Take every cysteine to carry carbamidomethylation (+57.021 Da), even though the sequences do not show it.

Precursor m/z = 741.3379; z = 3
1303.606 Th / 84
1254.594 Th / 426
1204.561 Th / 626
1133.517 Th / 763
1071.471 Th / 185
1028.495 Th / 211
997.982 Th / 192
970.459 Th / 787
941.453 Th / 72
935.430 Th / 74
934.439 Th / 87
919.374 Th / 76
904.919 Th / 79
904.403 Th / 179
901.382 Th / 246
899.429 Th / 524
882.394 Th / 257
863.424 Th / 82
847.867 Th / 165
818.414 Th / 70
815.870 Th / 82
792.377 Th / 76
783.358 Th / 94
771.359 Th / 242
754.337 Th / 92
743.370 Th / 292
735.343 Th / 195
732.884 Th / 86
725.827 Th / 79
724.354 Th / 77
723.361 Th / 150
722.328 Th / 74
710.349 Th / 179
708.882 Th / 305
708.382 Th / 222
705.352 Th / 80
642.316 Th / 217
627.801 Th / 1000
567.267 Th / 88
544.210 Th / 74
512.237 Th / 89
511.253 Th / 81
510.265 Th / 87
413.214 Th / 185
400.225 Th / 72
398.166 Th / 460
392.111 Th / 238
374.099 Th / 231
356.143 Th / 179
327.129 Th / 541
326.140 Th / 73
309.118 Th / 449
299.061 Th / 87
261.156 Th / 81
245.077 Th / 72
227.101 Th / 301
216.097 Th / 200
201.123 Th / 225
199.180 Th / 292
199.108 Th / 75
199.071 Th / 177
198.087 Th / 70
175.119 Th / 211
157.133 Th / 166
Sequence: QSQAIEDM(ox)VAYAQETQHEK
P(correct): 99%
Lower-ranked matches: none in contention
PTMs: oxidation on M8
Elemental formula: C92H144N26O36S
Calculated mass: 2220.9957 Da
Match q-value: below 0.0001
Source protein: 26S proteasome non-ATPase regulatory subunit 1 (100114985, A0A7M7LUF2)
Measured neutral mass: 2220.992 Da
Order not shown by the fragments: Q1-S2, Q3-A4, T15-Q16, H17-K19
Ion assignments:
* 970.459 = y(8)
* 1133.517 = y(9)
* 1204.561 = y(10)
* 327.129 = b(3)-NH3
* 899.429 = y(7)
* 398.166 = b(4)-NH3
* 882.394 = y(7)-NH3
* 901.382 = b(8)-H2O
* 771.359 = y(6)
* 392.111 = internal-EDM(ox)
* 374.099 = internal-EDM(ox)-H2O
* 642.316 = y(5)
* 216.097 = b(2)
* 735.343 = prec-H2O+++
* 1071.471 = b(10)-H2O
* 413.214 = y(3)
* 904.403 = y(15)++
* 199.071 = b(2)-NH3
* 847.867 = y(14)++
* 783.358 = y(13)++
* 754.337 = b(7)-H2O
* 567.267 = y(9)++
* 510.265 = b(5)-H2O
* 1303.606 = y(11)
* 815.870 = y(14)-CH4SO++
* 511.253 = b(5)-NH3
* 725.827 = y(12)++
* 919.374 = b(8)
* 326.140 = b(3)-H2O
* 245.077 = internal-ED
* 198.087 = b(2)-H2O

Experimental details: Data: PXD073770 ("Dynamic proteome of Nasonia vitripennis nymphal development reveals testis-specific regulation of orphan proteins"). Species sampled: Nasonia vitripennis. Proteolytic enzyme: trypsin. Acquired on Q Exactive HF.